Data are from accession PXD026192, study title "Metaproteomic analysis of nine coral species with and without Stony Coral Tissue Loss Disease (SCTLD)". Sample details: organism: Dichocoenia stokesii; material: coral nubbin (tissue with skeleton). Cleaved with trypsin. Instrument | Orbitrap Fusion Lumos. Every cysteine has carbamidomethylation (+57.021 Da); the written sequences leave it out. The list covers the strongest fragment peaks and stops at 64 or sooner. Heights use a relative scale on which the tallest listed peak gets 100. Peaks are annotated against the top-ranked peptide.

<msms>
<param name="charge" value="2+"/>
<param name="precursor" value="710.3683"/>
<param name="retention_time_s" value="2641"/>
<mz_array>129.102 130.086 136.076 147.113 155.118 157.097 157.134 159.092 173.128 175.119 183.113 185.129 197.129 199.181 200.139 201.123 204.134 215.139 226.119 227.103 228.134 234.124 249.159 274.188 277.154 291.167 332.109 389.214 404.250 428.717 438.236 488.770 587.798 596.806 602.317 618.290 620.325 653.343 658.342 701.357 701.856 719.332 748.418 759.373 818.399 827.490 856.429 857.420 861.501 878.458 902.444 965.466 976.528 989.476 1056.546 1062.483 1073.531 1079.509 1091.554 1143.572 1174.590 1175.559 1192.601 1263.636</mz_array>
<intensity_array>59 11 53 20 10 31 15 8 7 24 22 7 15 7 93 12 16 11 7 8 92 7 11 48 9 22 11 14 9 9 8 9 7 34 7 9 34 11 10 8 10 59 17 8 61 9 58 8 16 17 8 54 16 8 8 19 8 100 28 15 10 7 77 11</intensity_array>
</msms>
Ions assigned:
| m/z | ion |
|---|---|
| 1079.509 | y9 |
| 200.139 | a3 |
| 228.134 | b3 |
| 1192.601 | y10 |
| 818.399 | y7 |
| 719.332 | y6 |
| 129.102 | a2 |
| 965.466 | y8 |
| 274.188 | y2 |
| 596.806 | y10²⁺ |
| 157.097 | b2 |
| 175.119 | y1 |
| 183.113 | int VT-H2O |
| 1062.483 | y9-NH3 |
| 157.134 | int AI-CO |
| 389.214 | y3 |
| 201.123 | int VT |
| 1263.636 | y11 |
| 701.856 | precursor-NH3²⁺ |
| 1174.590 | y10-H2O |
| 618.290 | y5 |
| 438.236 | b5-NH3 |
| 701.357 | precursor-H2O²⁺ |
| 185.129 | int AI |
| 587.798 | y10-H2O²⁺ |
| 1175.559 | y10-NH3 |
| 173.128 | int VT-CO |
Interpretation: GVAINFVTNDDVR, near certain, 99%
Modifications: none
Calculated mass: 1418.7154 Da
Explained intensity: 62%
Residues the ladder does not order: G1-V2, N9-D10